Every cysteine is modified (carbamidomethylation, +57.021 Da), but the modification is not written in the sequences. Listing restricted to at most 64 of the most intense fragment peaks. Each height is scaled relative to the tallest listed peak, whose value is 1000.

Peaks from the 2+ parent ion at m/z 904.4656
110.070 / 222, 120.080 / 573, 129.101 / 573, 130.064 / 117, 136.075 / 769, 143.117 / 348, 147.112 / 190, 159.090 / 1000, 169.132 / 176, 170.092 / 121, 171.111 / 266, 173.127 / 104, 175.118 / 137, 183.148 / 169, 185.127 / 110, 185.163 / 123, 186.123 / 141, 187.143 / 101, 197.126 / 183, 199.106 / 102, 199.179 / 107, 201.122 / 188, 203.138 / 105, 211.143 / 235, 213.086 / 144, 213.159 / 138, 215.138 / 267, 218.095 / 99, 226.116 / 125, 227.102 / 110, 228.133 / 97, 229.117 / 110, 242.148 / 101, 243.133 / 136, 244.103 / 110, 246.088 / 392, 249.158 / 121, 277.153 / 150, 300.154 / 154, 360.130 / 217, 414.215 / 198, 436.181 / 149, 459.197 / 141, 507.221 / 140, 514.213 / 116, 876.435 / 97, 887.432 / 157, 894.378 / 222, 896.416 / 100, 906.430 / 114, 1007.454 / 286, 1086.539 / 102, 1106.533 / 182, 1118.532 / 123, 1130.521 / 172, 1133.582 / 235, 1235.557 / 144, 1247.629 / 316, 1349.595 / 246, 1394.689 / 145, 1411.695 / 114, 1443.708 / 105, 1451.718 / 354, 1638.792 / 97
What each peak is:
203.14 y2+ +LA
1133.58 y11+
1247.63 y12+ +N
1394.69 y13+ +F
1451.72 y14+ +G
171.11 b2+ +AV
414.22 b4+ +WG
1118.53 b10+
185.13 y2-H2O+
143.12 a2+
226.12 PGA internal
228.13 GAV internal
120.08 immonium F
136.08 immonium Y
159.09 immonium W
Best candidate: AVWGFNGTERPGAVYLA [85%]
Modifications: none; Elemental formula: C84H122N22O23; Theoretical neutral mass: 1806.9053 Da; Error: +6.3 ppm; Matched intensity: 38%; Bond coverage: 7 of 16; Peptide ends: one end was not made by the enzyme; Residues the ladder does not order: A1-V2, G7-R10, P11-Y15, L16-A17

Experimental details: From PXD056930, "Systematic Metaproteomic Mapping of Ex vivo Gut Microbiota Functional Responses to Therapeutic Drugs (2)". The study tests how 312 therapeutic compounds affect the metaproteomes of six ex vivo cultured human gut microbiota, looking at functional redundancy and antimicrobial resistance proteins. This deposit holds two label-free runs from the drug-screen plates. The sample: organism: human gut metagenome; material: feces (ex vivo cultured gut microbiota). Digestion was done with trypsin. Data were collected with HCD fragmentation on Orbitrap Exploris 480.